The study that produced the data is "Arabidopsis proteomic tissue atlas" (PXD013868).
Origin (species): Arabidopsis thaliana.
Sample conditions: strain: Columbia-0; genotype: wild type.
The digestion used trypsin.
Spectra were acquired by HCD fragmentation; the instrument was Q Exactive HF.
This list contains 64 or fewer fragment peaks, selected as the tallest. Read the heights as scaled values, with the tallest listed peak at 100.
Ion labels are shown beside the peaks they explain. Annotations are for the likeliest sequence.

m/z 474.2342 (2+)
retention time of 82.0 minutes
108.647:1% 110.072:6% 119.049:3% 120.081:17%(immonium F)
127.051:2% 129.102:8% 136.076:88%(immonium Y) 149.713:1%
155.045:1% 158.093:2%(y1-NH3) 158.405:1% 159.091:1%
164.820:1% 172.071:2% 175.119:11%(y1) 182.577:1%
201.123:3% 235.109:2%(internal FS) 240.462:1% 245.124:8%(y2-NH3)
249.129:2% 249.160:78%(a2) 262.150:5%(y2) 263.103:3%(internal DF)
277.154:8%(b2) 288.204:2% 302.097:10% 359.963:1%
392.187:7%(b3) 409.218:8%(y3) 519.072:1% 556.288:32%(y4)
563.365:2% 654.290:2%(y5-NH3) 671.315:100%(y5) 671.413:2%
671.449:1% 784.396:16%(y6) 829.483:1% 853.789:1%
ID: YIDFFSR (confidence 99%)
Mods: none | Formula: C46H62N10O12 | Error: -1.1 ppm | Explained intensity: 87% | Cleavages seen: 6 of 6 | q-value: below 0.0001 | Order taken from the database: none